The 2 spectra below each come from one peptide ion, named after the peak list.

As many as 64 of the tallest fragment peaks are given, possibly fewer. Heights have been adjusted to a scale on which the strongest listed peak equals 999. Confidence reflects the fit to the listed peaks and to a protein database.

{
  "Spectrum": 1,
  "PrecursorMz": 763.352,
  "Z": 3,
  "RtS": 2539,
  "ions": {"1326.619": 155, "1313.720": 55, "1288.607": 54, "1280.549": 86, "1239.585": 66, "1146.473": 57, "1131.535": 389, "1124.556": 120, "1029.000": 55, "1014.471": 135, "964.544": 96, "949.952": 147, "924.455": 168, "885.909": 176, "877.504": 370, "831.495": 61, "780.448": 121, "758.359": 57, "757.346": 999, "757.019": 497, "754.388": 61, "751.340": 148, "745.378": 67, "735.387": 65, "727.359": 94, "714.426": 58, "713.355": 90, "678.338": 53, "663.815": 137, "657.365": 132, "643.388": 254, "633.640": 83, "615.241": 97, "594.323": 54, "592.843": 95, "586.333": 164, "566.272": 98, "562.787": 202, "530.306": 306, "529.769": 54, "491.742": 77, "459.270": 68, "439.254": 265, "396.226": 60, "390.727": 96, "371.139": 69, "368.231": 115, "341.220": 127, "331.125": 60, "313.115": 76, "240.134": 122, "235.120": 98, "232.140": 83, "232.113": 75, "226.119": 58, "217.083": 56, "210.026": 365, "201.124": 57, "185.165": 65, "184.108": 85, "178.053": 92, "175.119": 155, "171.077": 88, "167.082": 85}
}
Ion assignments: 175.119 is y1, 201.124 is int. TV, 232.113 is a2, 232.140 is y2, 235.120 is int. PH, 371.139 is b3-H2O, 390.727 is y7++, 439.254 is y8++, 459.270 is y4, 530.306 is y5, 562.787 is y10++, 615.241 is b5-NH3, 633.640 is y17+++, 643.388 is y6, 663.815 is y12++, 713.355 is y13++, 757.019 is p-H2O+++, 757.346 is p-NH3+++, 780.448 is y7, 877.504 is y8, 885.909 is y16++, 949.952 is y17++, 964.544 is y9, 1014.471 is y18++, 1124.556 is y10, 1146.473 is b10-NH3, 1239.585 is y11, 1326.619 is y12
Match: QMEKDETVSDC[Carbamidomethyl]SPHIANIGR isolated at M+1 (probable, 90%)
Intensity explained: 59%
Source protein: F-actin-capping protein subunit beta (CAPZB, P47756)
Species: Homo sapiens
Observed mass: 2287.034 Da (M+1 peak)

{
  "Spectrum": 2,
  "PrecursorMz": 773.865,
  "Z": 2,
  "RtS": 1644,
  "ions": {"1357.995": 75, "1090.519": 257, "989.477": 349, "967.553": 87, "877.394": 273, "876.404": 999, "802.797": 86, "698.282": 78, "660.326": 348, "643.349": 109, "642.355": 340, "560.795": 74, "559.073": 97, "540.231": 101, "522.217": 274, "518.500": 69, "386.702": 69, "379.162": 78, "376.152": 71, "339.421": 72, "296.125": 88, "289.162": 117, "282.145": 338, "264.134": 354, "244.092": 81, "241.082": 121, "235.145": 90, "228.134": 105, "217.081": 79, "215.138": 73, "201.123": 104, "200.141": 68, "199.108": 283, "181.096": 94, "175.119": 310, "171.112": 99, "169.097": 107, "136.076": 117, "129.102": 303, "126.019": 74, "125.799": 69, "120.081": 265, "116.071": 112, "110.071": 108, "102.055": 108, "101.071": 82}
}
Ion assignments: 102.055 is immonium E, 116.071 is a1, 175.119 is y1, 241.082 is b2-H2O, 289.162 is y2, 540.231 is b5-H2O, 660.326 is y5, 876.404 is y7, 989.477 is y8, 1090.519 is y9
Match: [Acetyl]-TDPTTLTDEEINR (secure, 99%)
Intensity explained: 37%
Source protein: C-1-tetrahydrofolate synthase, cytoplasmic (MTHFD1, P11586)
Species: Homo sapiens
Observed mass: 1545.715 Da

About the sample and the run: The sample was taken from Homo sapiens. Peptides were generated by digestion with trypsin. Fragmentation by HCD.